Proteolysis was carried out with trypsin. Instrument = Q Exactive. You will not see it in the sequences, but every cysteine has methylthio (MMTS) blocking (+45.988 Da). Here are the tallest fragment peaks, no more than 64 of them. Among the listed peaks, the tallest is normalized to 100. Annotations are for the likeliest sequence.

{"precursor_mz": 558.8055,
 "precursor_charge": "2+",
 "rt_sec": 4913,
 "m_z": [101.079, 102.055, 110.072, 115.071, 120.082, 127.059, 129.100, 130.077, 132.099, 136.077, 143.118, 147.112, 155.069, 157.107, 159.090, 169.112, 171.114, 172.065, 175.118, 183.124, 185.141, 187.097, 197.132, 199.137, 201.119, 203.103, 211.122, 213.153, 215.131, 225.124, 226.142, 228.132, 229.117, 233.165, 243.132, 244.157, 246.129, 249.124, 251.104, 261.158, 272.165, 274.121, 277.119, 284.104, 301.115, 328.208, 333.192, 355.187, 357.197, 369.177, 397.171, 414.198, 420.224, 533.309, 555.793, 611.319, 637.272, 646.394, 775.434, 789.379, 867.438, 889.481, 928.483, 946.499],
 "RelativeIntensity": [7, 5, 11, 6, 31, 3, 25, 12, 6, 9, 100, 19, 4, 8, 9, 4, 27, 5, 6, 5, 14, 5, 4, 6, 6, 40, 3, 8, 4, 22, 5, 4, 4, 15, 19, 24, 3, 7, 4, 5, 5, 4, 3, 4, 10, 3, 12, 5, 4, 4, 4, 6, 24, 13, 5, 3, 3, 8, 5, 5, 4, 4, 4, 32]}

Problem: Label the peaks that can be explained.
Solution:
- 147.112: y1 +K
- 333.192: y2 +W
- 420.224: y3 +S
- 533.309: y4 +L
- 646.394: y5 +L
- 775.434: y6 +E
- 889.481: y7 +N
- 946.499: y8 +G
- 171.114: b2 +AV
- 228.132: b3 +G
- 928.483: y8-H2O
- 143.118: a2
- 301.115: int GNE
- 414.198: int GNEL
- 102.055: immonium E
- 159.090: immonium W

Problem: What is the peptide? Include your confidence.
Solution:
- AVGNELLSWK (0.99)

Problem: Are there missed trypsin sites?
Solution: No, none.

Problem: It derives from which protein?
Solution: CBM20 domain-containing protein (KY290_038566, A0ABQ7U0J2), residues 605 to 614; the same sequence is also encoded elsewhere (other genes: 1).